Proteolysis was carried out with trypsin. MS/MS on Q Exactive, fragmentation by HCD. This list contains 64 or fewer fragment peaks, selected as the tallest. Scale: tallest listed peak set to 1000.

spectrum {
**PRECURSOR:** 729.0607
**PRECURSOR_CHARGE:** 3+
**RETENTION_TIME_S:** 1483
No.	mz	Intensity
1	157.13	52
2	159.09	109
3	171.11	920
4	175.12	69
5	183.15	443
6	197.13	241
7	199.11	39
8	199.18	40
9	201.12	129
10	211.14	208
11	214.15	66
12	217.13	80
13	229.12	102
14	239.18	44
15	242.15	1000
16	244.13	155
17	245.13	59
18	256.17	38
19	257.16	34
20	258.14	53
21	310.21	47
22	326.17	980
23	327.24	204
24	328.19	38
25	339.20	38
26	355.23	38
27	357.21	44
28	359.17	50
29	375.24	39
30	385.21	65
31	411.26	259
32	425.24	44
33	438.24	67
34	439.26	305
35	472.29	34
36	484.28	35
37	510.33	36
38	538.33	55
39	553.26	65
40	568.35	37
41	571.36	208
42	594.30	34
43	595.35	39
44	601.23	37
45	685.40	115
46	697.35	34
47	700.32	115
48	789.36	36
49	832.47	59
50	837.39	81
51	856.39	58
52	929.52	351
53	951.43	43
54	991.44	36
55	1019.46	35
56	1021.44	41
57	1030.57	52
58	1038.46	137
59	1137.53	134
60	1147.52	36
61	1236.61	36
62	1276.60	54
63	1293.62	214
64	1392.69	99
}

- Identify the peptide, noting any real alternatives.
  IGALPIDIVGVVSNHFDYQK
Chance of being right: 0.99
Other contenders: none

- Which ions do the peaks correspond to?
  438.24 → y3
553.26 → y4
837.39 → y6
951.43 → y7
1038.46 → y8
1137.53 → y9
1236.61 → y10
1293.62 → y11
1392.69 → y12
171.11 → b2
242.15 → b3
355.23 → b4
257.16 → y2-H2O
258.14 → y2-NH3
1021.44 → y8-NH3
1276.60 → y11-NH3
214.15 → a3
327.24 → a4
256.17 → internal VGV
326.17 → internal PID
328.19 → internal DIV
339.20 → internal GALP
385.21 → internal DIVG
439.26 → internal LPID
538.33 → internal PIDIV

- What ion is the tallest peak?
  m/z 242.15 is assigned as b3, that is, the first 3 residues (IGA), charge 1+.

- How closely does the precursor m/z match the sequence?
  theoretical_mz=729.0599; error=+1.1 ppm.